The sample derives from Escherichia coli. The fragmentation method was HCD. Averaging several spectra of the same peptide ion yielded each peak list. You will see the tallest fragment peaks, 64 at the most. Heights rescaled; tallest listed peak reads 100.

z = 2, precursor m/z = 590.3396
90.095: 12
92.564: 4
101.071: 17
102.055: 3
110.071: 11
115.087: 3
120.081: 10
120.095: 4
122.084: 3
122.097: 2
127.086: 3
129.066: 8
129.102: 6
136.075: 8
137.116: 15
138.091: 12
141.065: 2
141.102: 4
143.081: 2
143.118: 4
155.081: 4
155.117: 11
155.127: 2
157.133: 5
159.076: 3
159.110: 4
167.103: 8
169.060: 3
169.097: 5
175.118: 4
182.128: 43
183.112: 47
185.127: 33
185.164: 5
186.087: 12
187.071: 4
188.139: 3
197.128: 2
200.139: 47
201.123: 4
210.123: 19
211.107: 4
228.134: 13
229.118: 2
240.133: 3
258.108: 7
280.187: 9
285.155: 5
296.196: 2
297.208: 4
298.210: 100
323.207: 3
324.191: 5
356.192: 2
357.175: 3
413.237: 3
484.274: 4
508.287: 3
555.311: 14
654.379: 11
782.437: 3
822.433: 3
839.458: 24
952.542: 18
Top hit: QVIGQVAADLR[Label:13C(6)15N(4)]
Reliability: 0.99
Alternative assignments: nothing close
Modifications: a heavy SILAC label on R11
Molecular formula: C44[13C]6H88N12[15N]4O16
Intensity explained: 57%
Source protein: Large ribosomal subunit protein uL6 (rplF, P0AG55)
Position in protein: 139-149
Organism: Escherichia coli
Order taken from the database: Q1-V2
What each peak is: y2 at 298.21, a2 at 200.14, y1 at 185.13, y8 at 839.46, b2-H2O at 210.12, y9 at 952.54, a1 at 101.07, y5 at 555.31, b2 at 228.13, int. GQ at 186.09, y6 at 654.38, int. AAD at 258.11, int. GQV at 285.16, b3-NH3 at 324.19, int. DL-CO at 201.12, b2-NH3 at 211.11, y4 at 484.27, int. AD at 187.07, y3 at 413.24, y8-NH3 at 822.43, y7 at 782.44, b5-H2O at 508.29, int. AA-CO at 115.09, int. AD-CO at 159.08, int. VAAD at 357.18, b3-H2O at 323.21, int. DL at 229.12, int. AA at 143.08, int. GQVA at 356.19